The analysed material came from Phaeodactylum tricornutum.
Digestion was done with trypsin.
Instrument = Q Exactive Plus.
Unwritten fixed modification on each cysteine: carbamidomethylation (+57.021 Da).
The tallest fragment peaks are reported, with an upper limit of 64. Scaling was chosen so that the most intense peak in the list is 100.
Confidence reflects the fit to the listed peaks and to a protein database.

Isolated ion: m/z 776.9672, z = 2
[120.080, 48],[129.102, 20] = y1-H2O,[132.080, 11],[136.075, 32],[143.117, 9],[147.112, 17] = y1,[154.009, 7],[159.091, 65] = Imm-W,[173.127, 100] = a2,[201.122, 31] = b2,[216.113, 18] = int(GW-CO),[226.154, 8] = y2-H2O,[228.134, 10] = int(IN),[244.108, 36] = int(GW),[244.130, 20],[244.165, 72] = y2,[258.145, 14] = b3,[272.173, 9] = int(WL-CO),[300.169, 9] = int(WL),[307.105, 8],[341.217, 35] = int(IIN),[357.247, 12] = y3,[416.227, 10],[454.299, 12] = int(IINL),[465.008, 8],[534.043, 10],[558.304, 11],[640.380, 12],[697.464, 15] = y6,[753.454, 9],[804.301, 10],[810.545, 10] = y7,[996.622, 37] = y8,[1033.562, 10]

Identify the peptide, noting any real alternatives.
TVGWLWIINLLPK
Confidence: 0.99